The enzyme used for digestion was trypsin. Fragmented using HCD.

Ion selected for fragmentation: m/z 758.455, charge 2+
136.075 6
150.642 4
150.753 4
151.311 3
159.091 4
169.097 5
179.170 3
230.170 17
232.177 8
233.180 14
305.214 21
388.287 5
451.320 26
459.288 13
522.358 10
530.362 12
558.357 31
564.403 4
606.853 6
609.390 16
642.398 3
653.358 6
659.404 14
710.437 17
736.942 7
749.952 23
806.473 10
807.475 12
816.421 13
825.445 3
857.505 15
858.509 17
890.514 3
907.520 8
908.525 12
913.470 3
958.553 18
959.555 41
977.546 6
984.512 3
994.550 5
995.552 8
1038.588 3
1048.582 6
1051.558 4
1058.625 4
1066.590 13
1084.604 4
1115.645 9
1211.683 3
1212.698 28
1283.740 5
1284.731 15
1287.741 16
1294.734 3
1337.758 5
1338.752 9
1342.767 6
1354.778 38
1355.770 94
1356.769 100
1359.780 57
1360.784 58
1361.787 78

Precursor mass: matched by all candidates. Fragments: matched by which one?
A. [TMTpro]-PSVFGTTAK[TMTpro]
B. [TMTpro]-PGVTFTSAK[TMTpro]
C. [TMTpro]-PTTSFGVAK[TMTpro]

B.

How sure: confident, 99%
Peaks accounted for: 451.320 = y1 | 522.358 = y2 | 609.390 = y3 | 710.437 = y4 | 857.505 = y5 | 958.553 = y6 | 459.288 = b2 | 558.357 = b3 | 659.404 = b4 | 806.473 = b5 | 907.520 = b6 | 994.550 = b7 | 530.362 = a3 | 305.214 = whole tag